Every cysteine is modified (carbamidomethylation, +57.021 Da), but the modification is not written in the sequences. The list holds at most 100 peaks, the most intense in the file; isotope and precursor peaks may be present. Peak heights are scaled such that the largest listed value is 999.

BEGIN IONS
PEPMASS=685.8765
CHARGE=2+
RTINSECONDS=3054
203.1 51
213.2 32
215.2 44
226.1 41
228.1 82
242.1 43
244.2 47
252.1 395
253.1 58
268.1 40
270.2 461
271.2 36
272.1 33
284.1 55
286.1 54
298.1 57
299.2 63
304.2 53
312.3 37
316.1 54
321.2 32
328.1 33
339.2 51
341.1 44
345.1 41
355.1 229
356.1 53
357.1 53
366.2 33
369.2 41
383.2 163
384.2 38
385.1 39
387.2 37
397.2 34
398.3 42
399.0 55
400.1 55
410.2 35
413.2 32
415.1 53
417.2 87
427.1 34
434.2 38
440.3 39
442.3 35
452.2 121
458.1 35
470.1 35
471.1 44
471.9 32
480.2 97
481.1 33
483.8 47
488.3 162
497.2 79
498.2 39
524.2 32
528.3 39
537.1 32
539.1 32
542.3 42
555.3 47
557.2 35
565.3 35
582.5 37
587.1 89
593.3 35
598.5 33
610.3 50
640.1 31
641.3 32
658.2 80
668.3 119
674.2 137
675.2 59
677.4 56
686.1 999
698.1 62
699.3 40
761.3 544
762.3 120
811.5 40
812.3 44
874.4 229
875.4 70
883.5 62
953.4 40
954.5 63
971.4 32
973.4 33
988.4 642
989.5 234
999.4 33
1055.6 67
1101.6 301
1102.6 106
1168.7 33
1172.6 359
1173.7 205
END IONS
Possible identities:
#1 PTAINLSWALER 0.99
Molecular formula: C62H99N17O18; Cleavages seen: 9 of 11; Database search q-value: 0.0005; Source protein: Methylthioribose-1-phosphate isomerase (mtnA, O31662); Species: Bacillus subtilis; Observed mass: 1369.738 Da; Order taken from the database: P1-T2, E11-R12
Peak annotations: 304.2 -> y2+; 417.2 -> y3+; 488.3 -> y4+; 674.2 -> y5+; 761.3 -> y6+; 874.4 -> y7+; 988.4 -> y8+; 1101.6 -> y9+; 1172.6 -> y10+; 270.2 -> b3+; 383.2 -> b4+; 497.2 -> b5+; 610.3 -> b6+; 883.5 -> b8+; 954.5 -> b9+; 286.1 -> y2-H2O+; 400.1 -> y3-NH3+; 971.4 -> y8-NH3+; 252.1 -> b3-H2O+; 480.2 -> b5-NH3+; 593.3 -> b6-NH3+; 242.1 -> a3+; 355.1 -> a4+; 384.2 -> b4+ isotope; 481.1 -> b5-NH3+ isotope; 675.2 -> y5+ isotope; 762.3 -> y6+ isotope; 875.4 -> y7+ isotope; 989.5 -> y8+ isotope; 1102.6 -> y9+ isotope; 1173.7 -> y10+ isotope

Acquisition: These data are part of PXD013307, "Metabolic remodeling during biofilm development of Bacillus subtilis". Species of origin: Bacillus subtilis subsp. subtilis NCIB 3610 = ATCC 6051 = DSM 10. Sample conditions: strain: NCIB 3610; material: pellicle biofilm cells; time: 32 h. Proteins were cut into peptides with trypsin. MS/MS fragmentation: HCD. Fragment m/z values are accurate only to about 0.5.